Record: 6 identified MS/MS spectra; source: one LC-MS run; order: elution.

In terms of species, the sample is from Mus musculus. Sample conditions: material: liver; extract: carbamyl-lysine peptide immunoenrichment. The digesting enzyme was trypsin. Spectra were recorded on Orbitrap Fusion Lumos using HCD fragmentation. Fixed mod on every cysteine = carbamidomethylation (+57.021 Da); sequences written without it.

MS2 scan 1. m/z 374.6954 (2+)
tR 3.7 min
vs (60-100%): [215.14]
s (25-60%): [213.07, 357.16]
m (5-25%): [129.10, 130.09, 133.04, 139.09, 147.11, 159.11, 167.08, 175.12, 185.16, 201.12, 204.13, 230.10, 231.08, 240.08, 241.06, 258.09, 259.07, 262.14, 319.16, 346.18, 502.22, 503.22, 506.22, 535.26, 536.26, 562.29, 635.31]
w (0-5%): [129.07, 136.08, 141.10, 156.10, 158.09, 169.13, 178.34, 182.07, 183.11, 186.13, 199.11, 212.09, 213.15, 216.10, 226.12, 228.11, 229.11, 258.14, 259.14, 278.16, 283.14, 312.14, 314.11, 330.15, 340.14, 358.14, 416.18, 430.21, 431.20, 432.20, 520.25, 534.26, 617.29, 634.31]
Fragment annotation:
- y1-H2O, 129.10
- y1-NH3, 130.09
- y1, 147.11
- b2, 215.14
- y2, 262.14
- y3, 319.16
- y5, 534.26
Sequence: TLQSGDK
ID confidence: 0.85

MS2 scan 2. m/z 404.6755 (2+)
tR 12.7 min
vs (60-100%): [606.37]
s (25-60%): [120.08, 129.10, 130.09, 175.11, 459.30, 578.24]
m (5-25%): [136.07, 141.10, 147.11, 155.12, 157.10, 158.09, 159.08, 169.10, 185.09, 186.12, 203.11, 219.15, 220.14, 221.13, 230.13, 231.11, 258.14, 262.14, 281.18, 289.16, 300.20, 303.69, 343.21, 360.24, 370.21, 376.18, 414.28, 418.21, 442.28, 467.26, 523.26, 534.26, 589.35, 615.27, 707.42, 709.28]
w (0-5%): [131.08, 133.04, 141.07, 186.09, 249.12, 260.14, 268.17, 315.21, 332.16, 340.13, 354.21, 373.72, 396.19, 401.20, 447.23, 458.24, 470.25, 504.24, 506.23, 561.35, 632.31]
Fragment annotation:
- immonium C(cam), 133.04
- y1-NH3, 158.09
- y3, 289.16
- y4, 418.21
- y5, 578.24
- y6, 709.28
Sequence: VMCEGGR
ID confidence: 0.90

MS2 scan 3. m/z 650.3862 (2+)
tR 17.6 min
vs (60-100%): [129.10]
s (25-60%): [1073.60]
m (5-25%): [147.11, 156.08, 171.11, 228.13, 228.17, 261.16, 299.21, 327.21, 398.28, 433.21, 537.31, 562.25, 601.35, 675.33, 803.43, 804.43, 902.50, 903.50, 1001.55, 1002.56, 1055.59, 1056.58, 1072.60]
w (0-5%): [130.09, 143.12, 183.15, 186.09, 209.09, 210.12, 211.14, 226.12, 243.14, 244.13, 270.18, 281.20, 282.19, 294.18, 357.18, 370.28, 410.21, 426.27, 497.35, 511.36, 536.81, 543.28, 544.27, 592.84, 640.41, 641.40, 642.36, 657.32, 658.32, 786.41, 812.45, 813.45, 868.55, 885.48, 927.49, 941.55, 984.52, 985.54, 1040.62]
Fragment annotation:
- y1-H2O, 129.10
- y1-NH3, 130.09
- y1, 147.11
- b2-NH3, 211.14
- b2, 228.17
- y2-NH3, 244.13
- y2, 261.16
- internal AVV, 270.18
- b3-H2O, 281.20
- b3, 299.21
- a4, 370.28
- b4, 398.28
- y4, 433.21
- b5, 497.35
- y10^2, 536.81
- y5, 562.25
- y6-H2O, 657.32
- y6-NH3, 658.32
- y6, 675.33
- y7-NH3, 786.41
- y7, 803.43
- y8-NH3, 885.48
- y8, 902.50
- y9, 1001.55
- y10-NH3, 1055.59
- y10, 1072.60
Sequence: VKAVVKLEGDNK
ID confidence: 0.99

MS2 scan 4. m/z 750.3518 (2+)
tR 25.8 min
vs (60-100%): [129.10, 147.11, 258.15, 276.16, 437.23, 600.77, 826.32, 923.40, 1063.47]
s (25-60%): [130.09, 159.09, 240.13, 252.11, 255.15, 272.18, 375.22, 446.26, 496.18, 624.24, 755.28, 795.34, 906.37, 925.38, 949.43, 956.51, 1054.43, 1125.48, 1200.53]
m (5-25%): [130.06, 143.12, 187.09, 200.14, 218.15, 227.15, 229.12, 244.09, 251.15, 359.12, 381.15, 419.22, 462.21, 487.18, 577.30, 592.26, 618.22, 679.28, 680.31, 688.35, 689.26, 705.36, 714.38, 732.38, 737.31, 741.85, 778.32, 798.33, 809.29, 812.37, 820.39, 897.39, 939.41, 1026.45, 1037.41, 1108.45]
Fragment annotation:
- y1-H2O, 129.10
- y1-NH3, 130.09
- y1, 147.11
- immonium W, 159.09
- internal VE, 229.12
- internal NE, 244.09
- internal LH, 251.15
- internal HN, 252.11
- y2-H2O, 258.15
- a2, 272.18
- y2, 276.16
- y3, 375.22
- internal HNE, 381.15
- b3-H2O, 419.22
- b3, 437.23
- y4, 446.26
- b7^2, 462.21
- internal NEDQ, 487.18
- internal HNED, 496.18
- y5, 577.30
- y10-NH3^2, 592.26
- y10^2, 600.77
- b5, 680.31
- y6, 705.36
- p-NH3^2, 741.85
- b6-NH3, 778.32
- b6, 795.34
- y7, 820.39
- b7-NH3, 906.37
- b7, 923.40
- y8, 949.43
- a8, 1026.45
- b8-NH3, 1037.41
- b8, 1054.43
- y9, 1063.47
- b9-NH3, 1108.45
- b9, 1125.48
- y10, 1200.53
Sequence: WLHNEDQMAVEK
ID confidence: 0.99

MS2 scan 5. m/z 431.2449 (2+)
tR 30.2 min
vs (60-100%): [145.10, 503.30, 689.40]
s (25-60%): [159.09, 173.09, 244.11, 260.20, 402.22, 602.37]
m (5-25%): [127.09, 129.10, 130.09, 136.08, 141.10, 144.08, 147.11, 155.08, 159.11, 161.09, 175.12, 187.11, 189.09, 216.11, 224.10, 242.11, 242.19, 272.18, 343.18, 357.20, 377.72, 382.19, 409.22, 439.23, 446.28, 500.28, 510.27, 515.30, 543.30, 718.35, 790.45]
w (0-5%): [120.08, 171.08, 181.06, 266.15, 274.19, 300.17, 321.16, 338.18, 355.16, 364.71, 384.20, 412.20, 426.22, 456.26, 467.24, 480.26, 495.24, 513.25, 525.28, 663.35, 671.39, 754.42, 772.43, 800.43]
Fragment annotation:
- y1-H2O, 129.10
- y1-NH3, 130.09
- a2, 145.10
- y1, 147.11
- b2-H2O, 155.08
- immonium W, 159.09
- internal SV-CO, 159.11
- internal TS-CO, 161.09
- internal TS-H2O, 171.08
- b2, 173.09
- internal SV, 187.11
- internal TS, 189.09
- internal GW-CO, 216.11
- b3-H2O, 242.11
- y2-H2O, 242.19
- internal GW, 244.11
- y2, 260.20
- internal VGW, 343.18
- y3, 446.28
- internal VGWL, 456.26
- y4, 503.30
- y5, 602.37
- y6-H2O, 671.39
- y6, 689.40
- y7-H2O, 772.43
- y7, 790.45
Sequence: ATSVGWLK
ID confidence: 0.99

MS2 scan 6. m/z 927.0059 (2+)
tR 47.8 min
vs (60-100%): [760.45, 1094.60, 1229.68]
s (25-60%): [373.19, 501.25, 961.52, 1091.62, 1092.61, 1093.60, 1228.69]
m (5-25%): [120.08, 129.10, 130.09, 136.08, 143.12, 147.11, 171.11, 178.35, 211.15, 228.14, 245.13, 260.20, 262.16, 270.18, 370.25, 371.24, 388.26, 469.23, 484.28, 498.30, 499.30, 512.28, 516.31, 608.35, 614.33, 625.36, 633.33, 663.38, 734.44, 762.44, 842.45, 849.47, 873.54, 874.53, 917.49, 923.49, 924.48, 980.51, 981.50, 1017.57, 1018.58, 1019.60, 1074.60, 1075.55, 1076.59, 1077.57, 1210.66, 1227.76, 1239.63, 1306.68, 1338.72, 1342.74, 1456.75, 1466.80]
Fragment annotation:
- immonium F, 120.08
- y1-H2O, 129.10
- y1-NH3, 130.09
- a2, 143.12
- y1, 147.11
- b2, 171.11
- y2, 260.20
- b3, 270.18
- y3-H2O, 370.25
- y3-NH3, 371.24
- y3, 388.26
- internal LHSM, 469.23
- y4-NH3, 499.30
- internal PFQQ, 501.25
- b5, 512.28
- y4, 516.31
- b6-NH3, 608.35
- internal PFQQL, 614.33
- b6, 625.36
- y5, 663.38
- a7, 734.44
- y6, 760.45
- b7, 762.44
- b8, 849.47
- y7, 873.54
- b9, 980.51
- y9, 1091.62
- b10, 1093.60
- b10 13C, 1094.60
- y10-H2O, 1210.66
Sequence: GIVQNLHSMLPFQQLK
ID confidence: 0.99